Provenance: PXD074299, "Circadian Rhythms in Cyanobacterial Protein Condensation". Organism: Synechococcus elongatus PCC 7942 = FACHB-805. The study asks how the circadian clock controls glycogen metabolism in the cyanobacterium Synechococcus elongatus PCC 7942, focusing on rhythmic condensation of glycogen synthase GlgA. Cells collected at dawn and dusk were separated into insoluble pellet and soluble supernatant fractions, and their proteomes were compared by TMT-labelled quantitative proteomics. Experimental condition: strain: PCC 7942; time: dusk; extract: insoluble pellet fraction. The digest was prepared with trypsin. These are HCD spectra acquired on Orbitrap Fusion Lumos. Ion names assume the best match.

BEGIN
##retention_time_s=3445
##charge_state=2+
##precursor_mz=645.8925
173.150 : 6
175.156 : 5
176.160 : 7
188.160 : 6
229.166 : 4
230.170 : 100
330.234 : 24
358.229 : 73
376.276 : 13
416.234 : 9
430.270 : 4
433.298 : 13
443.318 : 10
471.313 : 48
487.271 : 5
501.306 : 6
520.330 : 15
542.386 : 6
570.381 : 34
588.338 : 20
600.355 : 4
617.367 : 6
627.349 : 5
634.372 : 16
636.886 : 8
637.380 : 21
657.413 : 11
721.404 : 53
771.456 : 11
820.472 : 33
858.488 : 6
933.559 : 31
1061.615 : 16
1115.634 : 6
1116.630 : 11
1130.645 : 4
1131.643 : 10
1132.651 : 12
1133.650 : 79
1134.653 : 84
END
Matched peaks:
cleaved tag	230.17
a1	330.23
b1	358.23
y1	376.28
y2	433.30
a2	443.32
b2	471.31
y3	520.33
a3	542.39
b3	570.38
y4	634.37
precursor-H2O²⁺	636.89
precursor-NH3²⁺	637.38
b4	657.41
y5	721.40
b5	771.46
y6	820.47
b6	858.49
y7	933.56
Assignment: [+229.1629]-QLVSNSGK[+229.1629] (high)
Theoretical neutral mass: 1289.7709 Da | Bond coverage: 7 of 7 | Protein: NADPH-dependent FMN reductase-like domain-containing protein (Synpcc7942_1375, Q31NG4) | Residues: 143-150 | Protein's organism: Synechococcus elongatus | Observed mass: 1289.770 Da | Order not fixed by the main ion series: none